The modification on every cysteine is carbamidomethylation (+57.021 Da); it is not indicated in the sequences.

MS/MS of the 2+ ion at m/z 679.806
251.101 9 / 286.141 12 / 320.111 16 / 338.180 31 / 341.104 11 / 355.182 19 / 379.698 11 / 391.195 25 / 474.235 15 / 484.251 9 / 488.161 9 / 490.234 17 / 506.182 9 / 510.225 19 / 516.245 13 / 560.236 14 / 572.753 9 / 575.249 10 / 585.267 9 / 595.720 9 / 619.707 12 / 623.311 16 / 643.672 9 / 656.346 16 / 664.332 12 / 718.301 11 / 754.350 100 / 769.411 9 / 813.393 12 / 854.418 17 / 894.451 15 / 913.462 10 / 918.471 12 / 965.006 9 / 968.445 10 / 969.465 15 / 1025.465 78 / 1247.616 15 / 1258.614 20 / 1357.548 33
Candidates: {"GEFGDVMLGDYR": "99%"}
Formula: C59H87N15O20S | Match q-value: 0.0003
Assignments:
754.35: y6
1025.47: y9
338.18: y2
510.23: y4
623.31: y5
968.45: y8
506.18: b5

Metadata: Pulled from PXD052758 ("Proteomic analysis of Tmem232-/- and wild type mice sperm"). The biological source of the sample is Mus musculus. The sample: material: sperm from caudal epididymis; time: 8 weeks old; multiplexed genotypes: Tmem232 knockout and wild type. The digestion used trypsin. Measured on timsTOF Pro. The software merged each recognised isotope cluster into one peak at charge 1.